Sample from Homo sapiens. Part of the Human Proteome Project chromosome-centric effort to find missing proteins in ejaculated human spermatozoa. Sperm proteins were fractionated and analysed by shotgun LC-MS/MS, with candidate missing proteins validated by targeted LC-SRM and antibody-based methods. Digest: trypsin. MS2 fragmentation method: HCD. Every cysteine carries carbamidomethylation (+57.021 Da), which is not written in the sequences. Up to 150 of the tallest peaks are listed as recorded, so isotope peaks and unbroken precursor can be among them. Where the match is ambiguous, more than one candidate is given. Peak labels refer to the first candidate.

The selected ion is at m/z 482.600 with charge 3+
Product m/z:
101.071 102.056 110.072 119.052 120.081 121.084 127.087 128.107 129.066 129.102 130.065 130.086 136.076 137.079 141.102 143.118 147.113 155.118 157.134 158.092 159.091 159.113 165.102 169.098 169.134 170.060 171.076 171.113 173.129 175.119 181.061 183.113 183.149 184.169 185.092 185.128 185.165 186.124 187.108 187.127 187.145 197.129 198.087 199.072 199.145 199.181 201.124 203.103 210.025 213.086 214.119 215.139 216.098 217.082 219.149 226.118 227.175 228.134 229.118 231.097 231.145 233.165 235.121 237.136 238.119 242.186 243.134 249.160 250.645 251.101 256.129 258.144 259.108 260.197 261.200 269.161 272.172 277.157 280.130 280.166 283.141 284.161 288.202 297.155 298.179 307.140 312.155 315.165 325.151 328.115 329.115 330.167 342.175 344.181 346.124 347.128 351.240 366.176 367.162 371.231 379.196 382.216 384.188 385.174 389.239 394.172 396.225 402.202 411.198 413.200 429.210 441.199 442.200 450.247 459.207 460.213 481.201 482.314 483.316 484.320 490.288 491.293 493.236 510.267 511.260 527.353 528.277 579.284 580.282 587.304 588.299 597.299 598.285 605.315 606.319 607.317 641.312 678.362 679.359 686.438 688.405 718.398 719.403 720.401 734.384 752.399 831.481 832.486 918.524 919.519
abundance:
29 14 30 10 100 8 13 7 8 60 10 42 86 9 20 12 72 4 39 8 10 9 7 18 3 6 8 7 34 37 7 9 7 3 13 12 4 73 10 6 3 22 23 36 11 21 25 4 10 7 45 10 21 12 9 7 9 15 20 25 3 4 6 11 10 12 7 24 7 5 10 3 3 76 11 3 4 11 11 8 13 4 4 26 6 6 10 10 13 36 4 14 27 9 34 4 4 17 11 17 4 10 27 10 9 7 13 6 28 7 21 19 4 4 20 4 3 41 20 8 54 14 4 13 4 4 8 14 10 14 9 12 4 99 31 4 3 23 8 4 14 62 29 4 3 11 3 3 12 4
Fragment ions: 147.113 y1 +K; 260.197 y2 +L; 389.239 y3 +E; 490.288 y4 +T; 605.315 y5 +D; 718.398 y6 +I; 831.481 y7 +I; 214.119 b2 +NV; 342.175 b3 +Q; 429.210 b4 +S; 528.277 b5 +V; 129.102 y1-H2O; 130.086 y1-NH3; 242.186 y2-H2O; 371.231 y3-H2O; 237.136 y4-NH3^2; 587.304 y5-H2O; 325.151 b3-NH3; 411.198 b4-H2O; 510.267 b5-H2O; 597.299 b6-H2O; 598.285 b6-NH3; 186.124 a2; 297.155 internal-VQS-H2O; 312.155 internal-IDT-H2O; 315.165 internal-VQS; 328.115 internal-DTE-H2O; 330.167 internal-IDT; 344.181 internal-TEL; 346.124 internal-DTE; 459.207 internal-IDTE; 101.071 immonium Q; 102.056 immonium E; 187.127 a2 isotope; 261.200 y2 isotope; 329.115 internal-DTE-H2O isotope; 347.128 internal-DTE isotope; 460.213 internal-IDTE isotope; 491.293 y4 isotope; 606.319 y5 isotope; 607.317 y5 2nd isotope; 719.403 y6 isotope; 720.401 y6 2nd isotope; 832.486 y7 isotope
Plausible peptides:
  NVQSVSIIDTELK (very strong)
Modified residues: none; Elemental formula: C62H108N16O23; Cleavages seen: 11 of 12; Protein match: Pachytene checkpoint protein 2 homolog (TRIP13, Q15645); Position in protein: 69-81; Observed mass: 1444.778 Da